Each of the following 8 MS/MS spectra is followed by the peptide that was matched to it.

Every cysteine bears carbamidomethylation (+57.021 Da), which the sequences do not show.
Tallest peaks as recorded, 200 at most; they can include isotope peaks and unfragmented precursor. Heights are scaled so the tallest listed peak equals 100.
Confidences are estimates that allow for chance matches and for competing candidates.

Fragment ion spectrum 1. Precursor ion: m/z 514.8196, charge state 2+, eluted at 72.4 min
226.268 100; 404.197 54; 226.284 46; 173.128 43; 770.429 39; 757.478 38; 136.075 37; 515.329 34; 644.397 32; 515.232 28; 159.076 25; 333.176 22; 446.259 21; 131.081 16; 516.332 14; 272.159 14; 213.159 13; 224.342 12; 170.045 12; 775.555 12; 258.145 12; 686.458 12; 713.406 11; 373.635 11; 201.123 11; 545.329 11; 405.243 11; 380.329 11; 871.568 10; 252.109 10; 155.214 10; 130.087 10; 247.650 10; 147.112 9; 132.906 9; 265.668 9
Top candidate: SAILVVIGEK
Chance of being right: 0.99
Other contenders: none
Backbone bonds with an ion: 7 of 9 | Source protein: Translation initiation factor eIF2B subunit gamma (CHLRE_03g207825v5, A0A2K3DZS7) | Location: 53-62
Peaks accounted for: 130.087 y1-NH3, 131.081 a2, 147.112 y1, 159.076 b2, 258.145 y2-H2O, 272.159 b3, 333.176 y3, 446.259 y4, 545.329 y5, 644.397 y6, 757.478 y7

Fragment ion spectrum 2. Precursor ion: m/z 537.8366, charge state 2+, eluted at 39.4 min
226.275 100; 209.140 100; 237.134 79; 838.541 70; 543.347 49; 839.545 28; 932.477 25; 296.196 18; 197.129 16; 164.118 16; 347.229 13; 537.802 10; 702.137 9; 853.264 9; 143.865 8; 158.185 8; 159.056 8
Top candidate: HVPVVPVVTK
Chance of being right: 0.90
Other contenders: none
Backbone bonds with an ion: 3 of 9 | Source protein: Uncharacterized protein (CHLRE_12g556250v5, A8IYS5) | Location: 254-263
Peaks accounted for: 197.129 VP internal, 209.140 a2, 237.134 b2, 296.196 VPV internal, 347.229 y3, 543.347 y5, 838.541 y8, 839.545 y8 M+1

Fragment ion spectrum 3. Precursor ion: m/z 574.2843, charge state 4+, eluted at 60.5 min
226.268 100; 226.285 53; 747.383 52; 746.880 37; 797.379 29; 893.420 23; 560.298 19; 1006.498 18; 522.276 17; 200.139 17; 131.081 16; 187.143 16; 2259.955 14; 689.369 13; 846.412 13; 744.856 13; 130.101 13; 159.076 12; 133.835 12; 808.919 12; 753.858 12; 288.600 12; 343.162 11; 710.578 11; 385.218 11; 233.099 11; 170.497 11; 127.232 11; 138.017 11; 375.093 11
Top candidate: SATLTNLSEEELLNQEHHTK
Chance of being right: 0.90
Other contenders: none
Backbone bonds with an ion: 8 of 19 | Source protein: Light-independent protochlorophyllide reductase subunit B (chlB, P36437) | Location: 188-207
Peaks accounted for: 131.081 a2, 159.076 b2, 385.218 y3, 522.276 y4, 560.298 y9++, 744.856 y12-H2O++, 753.858 y12++, 797.379 y13++, 893.420 y7, 1006.498 y8

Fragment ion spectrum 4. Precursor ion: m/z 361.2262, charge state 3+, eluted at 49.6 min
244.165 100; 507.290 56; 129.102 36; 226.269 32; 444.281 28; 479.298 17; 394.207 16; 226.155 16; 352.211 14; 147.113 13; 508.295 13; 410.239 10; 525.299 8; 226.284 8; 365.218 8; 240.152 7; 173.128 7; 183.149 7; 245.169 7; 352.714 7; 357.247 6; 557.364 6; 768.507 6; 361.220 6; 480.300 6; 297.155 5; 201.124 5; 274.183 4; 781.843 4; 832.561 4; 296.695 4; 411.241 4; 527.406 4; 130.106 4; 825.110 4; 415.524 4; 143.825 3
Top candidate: EGKPLISLPK
Chance of being right: 0.99
Other contenders: none
Backbone bonds with an ion: 5 of 9 | Source protein: 40S ribosomal protein S4 (CHLRE_06g308250v5, A8IMP6) | Location: 231-240
Peaks accounted for: 129.102 y1-H2O, 130.106 y1-H2O M+1, 147.113 y1, 173.128 IS-CO internal, 201.124 IS internal, 226.155 y2-H2O, 244.165 y2, 245.169 y2 M+1, 297.155 b3-H2O, 357.247 y3, 394.207 b4-H2O, 444.281 y4, 507.290 b5-H2O, 508.295 b5-H2O M+1, 525.299 b5, 557.364 y5

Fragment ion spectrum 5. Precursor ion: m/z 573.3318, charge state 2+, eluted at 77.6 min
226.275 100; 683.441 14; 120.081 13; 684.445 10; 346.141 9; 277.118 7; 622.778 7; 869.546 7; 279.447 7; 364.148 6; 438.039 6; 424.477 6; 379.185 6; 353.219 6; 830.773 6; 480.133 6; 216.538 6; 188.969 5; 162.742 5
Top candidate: FESVPALALAK
Chance of being right: 0.90
Other contenders: none
Backbone bonds with an ion: 3 of 10 | Source protein: Ribosome production factor 2 homolog (CHLRE_03g197000v5, A8IWU0) | Location: 164-174
Peaks accounted for: 120.081 Imm-F, 277.118 b2, 346.141 b3-H2O, 353.219 PALA internal, 364.148 b3, 683.441 y7, 684.445 y7 M+1, 869.546 y9

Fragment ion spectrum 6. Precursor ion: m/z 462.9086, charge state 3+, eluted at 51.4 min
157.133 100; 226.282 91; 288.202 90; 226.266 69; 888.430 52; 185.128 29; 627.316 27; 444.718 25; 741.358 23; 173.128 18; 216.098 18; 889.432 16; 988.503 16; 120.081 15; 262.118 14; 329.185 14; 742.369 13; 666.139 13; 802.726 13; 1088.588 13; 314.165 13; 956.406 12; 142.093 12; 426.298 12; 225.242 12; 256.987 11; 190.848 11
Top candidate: AINTVFNHSDLR
Chance of being right: 0.90
Other contenders: none
Backbone bonds with an ion: 5 of 11 | Source protein: 3-oxoacyl-[acyl-carrier-protein] synthase (CHLRE_07g335300v5, A8JCK1) | Location: 364-375
Peaks accounted for: 120.081 Imm-F, 157.133 a2, 185.128 b2, 216.098 NT internal, 262.118 FN internal, 288.202 y2, 314.165 y5++, 444.718 y7++, 627.316 y5, 741.358 y6, 742.369 y6 M+1, 888.430 y7, 889.432 y7 M+1

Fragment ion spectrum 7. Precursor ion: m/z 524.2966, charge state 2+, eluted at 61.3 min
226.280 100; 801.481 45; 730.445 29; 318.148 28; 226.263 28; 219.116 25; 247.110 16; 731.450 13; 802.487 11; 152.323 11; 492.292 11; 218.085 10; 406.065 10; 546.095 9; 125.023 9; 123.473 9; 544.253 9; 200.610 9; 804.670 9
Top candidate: M[Oxidation]VAIVTELR
Chance of being right: 0.90
Other contenders: none
Backbone bonds with an ion: 2 of 8 | Source protein: 3-phosphoshikimate 1-carboxyvinyltransferase (CHLRE_03g181300v5, A8JH48) | Location: 426-434
Peaks accounted for: 219.116 a2, 247.110 b2, 318.148 b3, 730.445 y6, 731.450 y6 M+1, 801.481 y7, 802.487 y7 M+1

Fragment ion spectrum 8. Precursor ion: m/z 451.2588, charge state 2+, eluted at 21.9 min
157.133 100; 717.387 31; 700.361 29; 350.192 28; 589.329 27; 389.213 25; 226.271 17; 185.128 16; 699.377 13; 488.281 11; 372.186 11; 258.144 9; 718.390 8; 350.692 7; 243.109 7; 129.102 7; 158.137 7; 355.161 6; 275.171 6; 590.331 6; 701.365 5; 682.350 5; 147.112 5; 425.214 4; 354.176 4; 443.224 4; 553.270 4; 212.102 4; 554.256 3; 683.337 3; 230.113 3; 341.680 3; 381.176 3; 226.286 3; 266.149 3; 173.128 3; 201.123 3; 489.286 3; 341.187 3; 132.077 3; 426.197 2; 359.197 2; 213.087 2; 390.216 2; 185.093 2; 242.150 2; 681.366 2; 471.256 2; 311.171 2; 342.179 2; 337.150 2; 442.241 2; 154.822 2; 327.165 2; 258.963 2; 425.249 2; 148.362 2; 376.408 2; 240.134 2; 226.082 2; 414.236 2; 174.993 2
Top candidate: AIQTVNQK
Chance of being right: 0.99
Other contenders: none
Backbone bonds with an ion: 6 of 7
Peaks accounted for: 129.102 y1-H2O, 147.112 y1, 157.133 a2, 158.137 a2 M+1, 173.128 TV-CO internal, 185.128 b2, 201.123 TV internal, 212.102 QT-H2O internal, 230.113 QT internal, 242.150 IQ internal, 243.109 NQ internal, 258.144 y2-NH3, 275.171 y2, 342.179 VNQ internal, 350.192 y6-H2O++, 350.692 y6-H2O++ M+1, 359.197 y6++, 372.186 y3-NH3, 389.213 y3, 390.216 y3 M+1, 414.236 b4, 443.224 QTVN internal, 471.256 y4-NH3, 488.281 y4, 489.286 y4 M+1, 589.329 y5, 590.331 y5 M+1, 699.377 y6-H2O, 700.361 y6-NH3, 701.365 y6-NH3 M+1, 717.387 y6, 718.390 y6 M+1

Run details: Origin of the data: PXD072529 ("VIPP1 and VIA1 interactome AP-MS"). The study's record names Synechocystis sp. PCC 6803 and Chlamydomonas reinhardtii. The sample was digested using trypsin. Fragmentation type: HCD.